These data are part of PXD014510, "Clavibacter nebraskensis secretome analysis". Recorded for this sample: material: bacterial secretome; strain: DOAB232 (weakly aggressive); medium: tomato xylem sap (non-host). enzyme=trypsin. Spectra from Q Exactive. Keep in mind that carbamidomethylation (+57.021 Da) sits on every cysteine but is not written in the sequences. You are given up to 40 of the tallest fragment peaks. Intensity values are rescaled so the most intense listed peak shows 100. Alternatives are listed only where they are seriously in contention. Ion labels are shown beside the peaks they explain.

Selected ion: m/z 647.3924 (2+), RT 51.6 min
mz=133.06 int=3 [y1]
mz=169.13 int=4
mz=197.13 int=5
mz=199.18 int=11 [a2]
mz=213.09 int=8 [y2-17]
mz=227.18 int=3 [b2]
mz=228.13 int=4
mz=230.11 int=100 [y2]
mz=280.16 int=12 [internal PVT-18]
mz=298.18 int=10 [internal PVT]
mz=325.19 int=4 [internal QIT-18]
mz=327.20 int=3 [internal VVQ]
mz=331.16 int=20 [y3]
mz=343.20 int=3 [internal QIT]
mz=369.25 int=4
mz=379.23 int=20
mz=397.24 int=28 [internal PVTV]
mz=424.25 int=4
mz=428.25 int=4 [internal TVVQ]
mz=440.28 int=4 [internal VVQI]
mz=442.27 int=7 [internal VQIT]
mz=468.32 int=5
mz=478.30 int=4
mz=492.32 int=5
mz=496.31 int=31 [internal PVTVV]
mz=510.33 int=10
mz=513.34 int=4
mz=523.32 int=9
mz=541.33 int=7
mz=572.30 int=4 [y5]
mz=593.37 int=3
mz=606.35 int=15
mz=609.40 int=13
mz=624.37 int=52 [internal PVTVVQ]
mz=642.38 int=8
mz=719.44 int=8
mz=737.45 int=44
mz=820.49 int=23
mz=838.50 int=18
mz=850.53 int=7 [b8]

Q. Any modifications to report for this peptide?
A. The answer is no.

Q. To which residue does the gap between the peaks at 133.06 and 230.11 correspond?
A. Peak-to-peak difference 97.05; matches proline (P), residue mass 97.05.

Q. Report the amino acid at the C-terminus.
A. Asparagine, N.

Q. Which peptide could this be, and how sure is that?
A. LIPVTVVQITPN - 99%

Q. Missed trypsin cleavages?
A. The peptide contains none.